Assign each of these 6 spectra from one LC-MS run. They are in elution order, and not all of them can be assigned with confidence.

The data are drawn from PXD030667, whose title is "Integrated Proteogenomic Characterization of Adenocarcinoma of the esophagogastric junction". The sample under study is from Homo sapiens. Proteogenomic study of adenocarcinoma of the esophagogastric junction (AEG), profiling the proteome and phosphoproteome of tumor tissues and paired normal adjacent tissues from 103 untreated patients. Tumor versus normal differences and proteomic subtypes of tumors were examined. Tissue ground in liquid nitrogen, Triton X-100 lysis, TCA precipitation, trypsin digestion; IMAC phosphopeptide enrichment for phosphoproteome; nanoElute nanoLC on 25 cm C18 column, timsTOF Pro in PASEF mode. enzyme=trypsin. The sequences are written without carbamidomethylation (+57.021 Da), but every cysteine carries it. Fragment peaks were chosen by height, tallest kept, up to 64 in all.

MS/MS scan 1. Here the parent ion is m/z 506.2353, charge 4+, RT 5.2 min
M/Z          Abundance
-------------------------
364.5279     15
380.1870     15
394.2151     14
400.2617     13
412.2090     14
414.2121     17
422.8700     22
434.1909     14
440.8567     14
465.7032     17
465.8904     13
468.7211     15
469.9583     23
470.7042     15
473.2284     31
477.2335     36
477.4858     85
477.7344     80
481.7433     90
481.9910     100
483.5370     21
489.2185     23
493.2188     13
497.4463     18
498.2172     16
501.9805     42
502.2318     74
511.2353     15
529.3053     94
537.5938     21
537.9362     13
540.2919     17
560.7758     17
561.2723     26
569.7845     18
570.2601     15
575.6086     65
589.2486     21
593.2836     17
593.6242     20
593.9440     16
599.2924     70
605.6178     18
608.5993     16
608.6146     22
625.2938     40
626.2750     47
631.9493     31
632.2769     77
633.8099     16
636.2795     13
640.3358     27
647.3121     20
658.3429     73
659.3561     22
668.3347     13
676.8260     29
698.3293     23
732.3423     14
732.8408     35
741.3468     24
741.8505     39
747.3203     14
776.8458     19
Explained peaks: 400.2617: y3+ | 529.3053: y4+ | 658.3429: y5+ | 631.9493: y15+++ | 747.3203: b12++ | 640.3358: y5-H2O+ | 676.8260: y11-H3PO4++ | 741.3468: y12-H3PO4++ | 633.8099: b11-H3PO4++ | 698.3293: b12-H3PO4++ | 481.7433: precursor-H3PO4++++ | 501.9805: precursor-NH3++++ | 481.9910: precursor-H3PO4++++ iso1 | 502.2318: precursor-NH3++++ iso1 | 741.8505: y12-H3PO4++ iso1
Hits:
1. KADKES[Phospho]RPENEEERPK	good, 90%
Cleavages seen: 4 of 15

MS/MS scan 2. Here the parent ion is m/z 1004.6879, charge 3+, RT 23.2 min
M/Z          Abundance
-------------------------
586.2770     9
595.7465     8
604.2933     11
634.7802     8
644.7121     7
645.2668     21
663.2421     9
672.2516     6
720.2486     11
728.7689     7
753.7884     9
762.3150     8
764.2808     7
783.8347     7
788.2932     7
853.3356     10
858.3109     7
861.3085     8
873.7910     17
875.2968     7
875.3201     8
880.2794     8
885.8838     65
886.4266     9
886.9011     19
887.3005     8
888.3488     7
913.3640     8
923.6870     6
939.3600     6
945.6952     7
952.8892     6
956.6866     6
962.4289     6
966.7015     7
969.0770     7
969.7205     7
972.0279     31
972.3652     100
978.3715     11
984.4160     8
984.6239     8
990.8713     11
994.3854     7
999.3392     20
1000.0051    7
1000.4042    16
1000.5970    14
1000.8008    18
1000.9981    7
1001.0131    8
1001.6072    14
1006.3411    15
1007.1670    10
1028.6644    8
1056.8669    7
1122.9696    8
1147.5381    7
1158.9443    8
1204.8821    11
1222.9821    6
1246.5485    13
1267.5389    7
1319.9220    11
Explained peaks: 604.2933: y6+ | 720.2486: y12++ | 672.2516: b11++ | 999.3392: b16++ | 1056.8669: b17++ | 1204.8821: b19++ | 586.2770: y6-H2O+ | 728.7689: y13-H3PO4++ | 939.3600: b8-H2O+ | 663.2421: b11-H2O++ | 972.0279: precursor-H3PO4+++ | 972.3652: precursor-H3PO4+++ iso1
Hits:
1. M[Oxidation]HDGELEEQEEDDEKS[Phospho]DS[Phospho]EGGDLDK	good, 90%
Cleavages seen: 5 of 24

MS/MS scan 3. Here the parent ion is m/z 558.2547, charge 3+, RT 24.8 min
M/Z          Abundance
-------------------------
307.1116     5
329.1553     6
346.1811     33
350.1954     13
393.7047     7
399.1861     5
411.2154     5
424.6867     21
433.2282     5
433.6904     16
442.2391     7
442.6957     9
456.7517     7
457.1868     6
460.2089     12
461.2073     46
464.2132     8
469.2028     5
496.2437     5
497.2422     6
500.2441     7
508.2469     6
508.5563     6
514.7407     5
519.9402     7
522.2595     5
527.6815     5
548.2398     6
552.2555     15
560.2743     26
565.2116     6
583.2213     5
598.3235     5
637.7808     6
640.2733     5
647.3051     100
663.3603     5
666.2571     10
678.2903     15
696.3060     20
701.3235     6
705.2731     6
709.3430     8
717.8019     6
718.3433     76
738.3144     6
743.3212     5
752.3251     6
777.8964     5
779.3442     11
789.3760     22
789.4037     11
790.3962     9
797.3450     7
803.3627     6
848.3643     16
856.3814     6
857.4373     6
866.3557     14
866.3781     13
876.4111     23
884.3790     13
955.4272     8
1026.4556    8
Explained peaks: 346.1811: y3+ | 461.2073: y4+ | 560.2743: y5+ | 647.3051: y6+ | 718.3433: y7+ | 789.3760: y8+ | 876.4111: y9+ | 583.2213: b5+ | 696.3060: b6+ | 797.3450: b7+ | 884.3790: b8+ | 442.6957: b8++ | 955.4272: b9+ | 1026.4556: b10+ | 329.1553: y3-NH3+ | 701.3235: y7-NH3+ | 565.2116: b5-H2O+ | 598.3235: b6-H3PO4+ | 678.2903: b6-H2O+ | 779.3442: b7-H2O+ | 350.1954: b7-H3PO4++ | 866.3781: b8-H2O+ | 393.7047: b8-H3PO4++ | 433.6904: b8-H2O++ | 857.4373: b9-H3PO4+ | 469.2028: b9-H2O++ | 548.2398: b11-H2O++ | 856.3814: a8+ | 552.2555: precursor-H2O+++
Hits:
1. SRT[Phospho]ASLTSAASVDGNR	fair, 70%
2. S[Phospho]RTASLTSAASVDGNR	speculative, 15%
3. SRTAS[Phospho]LTSAASVDGNR	speculative, 10%
The doubt is over which residue is modified.

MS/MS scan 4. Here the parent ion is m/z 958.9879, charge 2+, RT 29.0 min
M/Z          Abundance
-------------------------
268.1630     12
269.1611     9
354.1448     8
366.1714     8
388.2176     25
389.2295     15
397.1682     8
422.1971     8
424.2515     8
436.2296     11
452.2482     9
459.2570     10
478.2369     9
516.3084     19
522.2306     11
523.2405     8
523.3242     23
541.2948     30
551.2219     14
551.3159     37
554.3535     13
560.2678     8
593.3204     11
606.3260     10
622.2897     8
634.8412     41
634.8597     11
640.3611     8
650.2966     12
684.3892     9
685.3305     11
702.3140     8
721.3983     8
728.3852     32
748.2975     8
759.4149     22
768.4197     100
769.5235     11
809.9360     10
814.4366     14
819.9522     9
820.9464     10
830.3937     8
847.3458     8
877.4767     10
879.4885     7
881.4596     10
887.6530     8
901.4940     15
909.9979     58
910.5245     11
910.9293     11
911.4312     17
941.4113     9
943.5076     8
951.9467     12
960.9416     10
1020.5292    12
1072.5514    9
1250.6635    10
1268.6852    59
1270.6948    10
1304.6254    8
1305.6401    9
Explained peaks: 388.2176: y4+ | 516.3084: y5+ | 728.3852: y7+ | 943.5076: y9+ | 1072.5514: y10+ | 1268.6852: y12+ | 634.8412: y12++ | 684.3892: y13++ | 768.4197: y15++ | 1250.6635: y12-H2O+ | 759.4149: y15-H2O++ | 809.9360: y16-H3PO4++ | 452.2482: b5-H3PO4+ | 551.3159: b6-H3PO4+ | 354.1448: a3+ | 909.9979: precursor-H3PO4++ | 268.1630: internal-PAV | 541.2948: internal-PVESK
Hits:
1. SLT[Phospho]PAVPVESKPDKPSGK	fair, 80%
2. S[Phospho]LTPAVPVESKPDKPSGK	speculative, 20%
The doubt is over which residue is modified.

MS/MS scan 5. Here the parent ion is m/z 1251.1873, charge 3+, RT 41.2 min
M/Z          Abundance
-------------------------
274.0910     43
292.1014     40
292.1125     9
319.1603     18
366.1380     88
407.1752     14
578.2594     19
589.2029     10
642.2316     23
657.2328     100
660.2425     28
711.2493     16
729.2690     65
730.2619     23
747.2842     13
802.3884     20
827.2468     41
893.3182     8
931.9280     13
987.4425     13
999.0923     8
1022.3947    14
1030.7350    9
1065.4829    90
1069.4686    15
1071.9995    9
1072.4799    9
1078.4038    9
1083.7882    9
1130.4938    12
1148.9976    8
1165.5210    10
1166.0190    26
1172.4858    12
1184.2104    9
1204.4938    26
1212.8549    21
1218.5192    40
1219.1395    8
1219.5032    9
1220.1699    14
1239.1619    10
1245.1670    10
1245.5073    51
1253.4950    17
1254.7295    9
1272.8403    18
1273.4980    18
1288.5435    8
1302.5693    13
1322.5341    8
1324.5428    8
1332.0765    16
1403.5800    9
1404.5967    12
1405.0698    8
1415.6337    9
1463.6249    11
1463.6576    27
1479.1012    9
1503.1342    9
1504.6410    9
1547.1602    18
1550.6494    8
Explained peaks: 319.1603: y3+ | 578.2594: y5+ | 1065.4829: y19++ | 1165.5210: y21++ | 1503.1342: y28++ | 589.2029: b6+ | 660.2425: b7+ | 747.2842: b8+ | 642.2316: b7-H2O+ | 729.2690: b8-H2O+ | 1218.5192: precursor-H3PO4+++ | 1245.1670: precursor-H2O+++ | 1245.5073: precursor-NH3+++ | 1166.0190: y21++ iso1
Hits:
1. AAEDDSASPPGAAS[Phospho]DAEPGDEERPGLQVDCVVCGDK	tentative, 55%
2. AAEDDSAS[Phospho]PPGAASDAEPGDEERPGLQVDCVVCGDK	speculative, 5%
The doubt is over which residue is modified.

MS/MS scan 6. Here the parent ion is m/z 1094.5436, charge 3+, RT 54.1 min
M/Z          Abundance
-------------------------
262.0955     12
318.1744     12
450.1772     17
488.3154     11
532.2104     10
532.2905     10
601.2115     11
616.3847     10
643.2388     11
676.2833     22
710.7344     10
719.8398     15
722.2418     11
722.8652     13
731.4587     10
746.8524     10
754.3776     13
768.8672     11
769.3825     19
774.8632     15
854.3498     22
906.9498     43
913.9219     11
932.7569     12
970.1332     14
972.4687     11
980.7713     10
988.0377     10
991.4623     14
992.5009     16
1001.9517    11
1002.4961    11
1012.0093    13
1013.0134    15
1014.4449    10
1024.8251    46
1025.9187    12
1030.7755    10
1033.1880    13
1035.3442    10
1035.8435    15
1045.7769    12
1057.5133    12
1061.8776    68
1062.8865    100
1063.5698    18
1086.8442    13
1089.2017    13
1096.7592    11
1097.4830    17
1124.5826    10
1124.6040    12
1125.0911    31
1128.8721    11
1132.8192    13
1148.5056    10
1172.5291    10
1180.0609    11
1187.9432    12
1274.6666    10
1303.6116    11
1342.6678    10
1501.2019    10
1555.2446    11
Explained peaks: 488.3154: y4+ | 616.3847: y5+ | 906.9498: y16++ | 1012.0093: y18++ | 1124.6040: y20++ | 1061.8776: precursor-H3PO4+++
Hits:
1. LPS[Phospho]VEEAEVPKPLPPASKDEDEDIQSILR	tentative, 60%